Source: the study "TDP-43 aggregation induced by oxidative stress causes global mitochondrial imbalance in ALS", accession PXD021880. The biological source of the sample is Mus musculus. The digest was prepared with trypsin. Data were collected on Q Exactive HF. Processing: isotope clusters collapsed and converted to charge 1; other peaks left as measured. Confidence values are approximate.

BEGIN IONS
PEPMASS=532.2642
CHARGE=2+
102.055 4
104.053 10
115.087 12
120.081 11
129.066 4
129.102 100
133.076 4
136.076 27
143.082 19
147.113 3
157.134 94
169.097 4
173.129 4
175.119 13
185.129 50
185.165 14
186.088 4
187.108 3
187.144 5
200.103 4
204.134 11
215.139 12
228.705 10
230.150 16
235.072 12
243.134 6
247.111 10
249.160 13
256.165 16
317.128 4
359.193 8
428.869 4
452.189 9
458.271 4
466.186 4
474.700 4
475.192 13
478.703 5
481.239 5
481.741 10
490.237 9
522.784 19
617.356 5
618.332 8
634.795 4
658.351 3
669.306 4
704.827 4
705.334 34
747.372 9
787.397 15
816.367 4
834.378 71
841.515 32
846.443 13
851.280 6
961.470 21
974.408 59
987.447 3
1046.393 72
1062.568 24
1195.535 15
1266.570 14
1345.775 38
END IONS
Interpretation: TKEGYFYR - highly likely
Molecular formula: C50H70N12O14; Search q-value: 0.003; Protein match: Asparagine synthetase [glutamine-hydrolyzing] (Asns, Q61024); Residues whose order the peaks leave open: G4-Y7
Identified fragments: 175.119 y1 +R, 705.334 y5, 834.378 y6 +E, 481.741 y7 2+ +K, 230.150 b2 +TK, 359.193 b3 +E, 816.367 y6-H2O, 102.055 E immonium, 120.081 F immonium, 136.076 Y immonium